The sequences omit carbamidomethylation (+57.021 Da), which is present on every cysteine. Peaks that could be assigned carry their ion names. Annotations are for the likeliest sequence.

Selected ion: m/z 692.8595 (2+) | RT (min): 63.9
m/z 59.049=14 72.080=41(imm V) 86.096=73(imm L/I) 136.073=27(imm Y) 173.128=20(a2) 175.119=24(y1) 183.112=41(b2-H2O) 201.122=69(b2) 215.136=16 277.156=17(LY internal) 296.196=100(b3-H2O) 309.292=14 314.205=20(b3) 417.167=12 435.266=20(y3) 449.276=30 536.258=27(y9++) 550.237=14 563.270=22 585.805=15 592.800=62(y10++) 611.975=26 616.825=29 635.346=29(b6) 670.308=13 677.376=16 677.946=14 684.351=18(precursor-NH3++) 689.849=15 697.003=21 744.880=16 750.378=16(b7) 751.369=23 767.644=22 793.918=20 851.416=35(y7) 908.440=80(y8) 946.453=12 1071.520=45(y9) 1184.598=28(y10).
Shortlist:
1. VTLYGTDAEIFR (0.99)
Theoretical neutral mass: 1383.7034 Da
Precursor mass error: +0.7 ppm
Intensity explained: 68%
Cleavages seen: 8 of 11
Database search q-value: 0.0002
Protein match: DNA repair RAD52-like protein (L484_012654, W9SK35)
Protein positions: 133-144
Measured neutral mass: 1383.704 Da
Order not fixed by the main ion series: V1-T2, A8-E9, I10-F11

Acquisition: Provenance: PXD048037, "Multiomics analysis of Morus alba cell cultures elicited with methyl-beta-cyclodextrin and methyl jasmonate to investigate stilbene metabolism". Organism: Morus alba. Proteins were proteolysed with trypsin. Instrument = 6550 iFunnel Q-TOF LC/MS; fragmentation = CID.